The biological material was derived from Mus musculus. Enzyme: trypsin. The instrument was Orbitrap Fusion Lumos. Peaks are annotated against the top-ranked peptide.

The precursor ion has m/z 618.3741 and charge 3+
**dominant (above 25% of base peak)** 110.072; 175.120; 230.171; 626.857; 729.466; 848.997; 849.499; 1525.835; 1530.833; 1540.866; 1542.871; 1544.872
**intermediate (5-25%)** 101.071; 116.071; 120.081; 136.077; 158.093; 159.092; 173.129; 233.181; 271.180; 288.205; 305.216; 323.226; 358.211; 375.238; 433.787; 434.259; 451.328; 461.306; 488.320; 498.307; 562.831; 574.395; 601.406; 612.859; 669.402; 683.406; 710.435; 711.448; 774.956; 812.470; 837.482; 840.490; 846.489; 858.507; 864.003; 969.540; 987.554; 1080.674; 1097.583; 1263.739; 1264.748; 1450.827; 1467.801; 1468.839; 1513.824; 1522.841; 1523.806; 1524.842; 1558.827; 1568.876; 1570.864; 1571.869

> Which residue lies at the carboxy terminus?
Arginine [R].

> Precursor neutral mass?
1852.100 Da, obtained as 3 × (m/z − 1.00728).

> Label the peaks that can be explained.
175.120 -> y1+ +R; 288.205 -> y2+ +L; 375.238 -> y3+ +S; 488.320 -> y4+ +L; 601.406 -> y5+ +L; 729.466 -> y6+ +Q; 858.507 -> y7+ +E; 987.554 -> y8+ +E; 710.435 -> y9++ +K[TMTpro]; 434.259 -> b1+ +[TMTpro]-E; 433.787 -> b2++ +K[TMTpro]; 498.307 -> b3++ +E; 562.831 -> b4++ +E; 626.857 -> b5++ +Q; 683.406 -> b6++ +L; 158.093 -> y1-NH3+; 271.180 -> y2-NH3+; 358.211 -> y3-NH3+; 711.448 -> y6-H2O+; 840.490 -> y7-H2O+; 969.540 -> y8-H2O+; 774.956 -> b8-NH3++; 101.071 -> Q immonium; 305.216 -> cleaved tag

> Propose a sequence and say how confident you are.
[TMTpro]-EK[TMTpro]EEQLLSLR (prob. 0.99)

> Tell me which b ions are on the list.
b1, b2, b3, b4, b5 and b6.

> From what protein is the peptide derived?
Leucine zipper putative tumor suppressor 3 (Lzts3, A2AHG0), residues 513 to 522.

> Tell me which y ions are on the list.
y1, y2, y3, y4, y5, y6, y7, y8 and y9.

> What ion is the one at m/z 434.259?
m/z 434.259 is assigned as b1+, that is, the first residue (E), charge 1+.